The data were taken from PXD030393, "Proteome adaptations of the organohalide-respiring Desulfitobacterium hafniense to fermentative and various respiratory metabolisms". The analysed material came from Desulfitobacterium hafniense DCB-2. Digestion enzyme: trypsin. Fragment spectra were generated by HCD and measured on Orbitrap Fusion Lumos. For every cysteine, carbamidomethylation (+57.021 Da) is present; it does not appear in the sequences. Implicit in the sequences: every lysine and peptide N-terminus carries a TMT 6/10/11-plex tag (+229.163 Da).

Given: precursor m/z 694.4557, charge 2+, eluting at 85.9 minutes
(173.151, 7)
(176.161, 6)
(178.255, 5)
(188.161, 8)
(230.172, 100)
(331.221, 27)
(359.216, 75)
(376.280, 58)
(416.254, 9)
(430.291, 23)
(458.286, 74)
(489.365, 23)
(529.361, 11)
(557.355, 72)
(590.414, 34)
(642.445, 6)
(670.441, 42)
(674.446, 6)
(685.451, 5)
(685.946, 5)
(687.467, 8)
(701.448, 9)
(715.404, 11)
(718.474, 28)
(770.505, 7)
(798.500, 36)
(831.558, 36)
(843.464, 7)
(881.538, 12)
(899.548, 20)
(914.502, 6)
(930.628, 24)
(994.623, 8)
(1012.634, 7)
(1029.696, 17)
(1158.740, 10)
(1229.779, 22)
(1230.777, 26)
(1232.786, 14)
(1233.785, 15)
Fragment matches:
| m/z | ion |
|---|---|
| 230.172 | cleaved tag |
| 331.221 | a1 |
| 359.216 | b1 |
| 376.280 | y1 |
| 430.291 | a2 |
| 458.286 | b2 |
| 489.365 | y2 |
| 529.361 | a3 |
| 557.355 | b3 |
| 590.414 | y3 |
| 642.445 | a4 |
| 670.441 | b4 |
| 685.451 | precursor-H2O²⁺ |
| 685.946 | precursor-NH3²⁺ |
| 701.448 | y4-NH3 |
| 718.474 | y4 |
| 770.505 | a5 |
| 798.500 | b5 |
| 831.558 | y5 |
| 881.538 | b6-H2O |
| 899.548 | b6 |
| 930.628 | y6 |
| 994.623 | b7-H2O |
| 1012.634 | b7 |
| 1029.696 | y7 |
Matches:
#1 EVVLQTIK (high)
Precursor error: +8.4 ppm; Matched intensity: 83%; Bond coverage: 7 of 7; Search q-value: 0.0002; Protein: DegV family protein (Dhaf_2385, B8FTI0); Organism: Desulfitobacterium hafniense; Neutral mass: 1386.897 Da
Apparently also in the isolation window: WLADQAVK [z=2] - y4 674.446, b4 715.404, b5 843.464, b6 914.502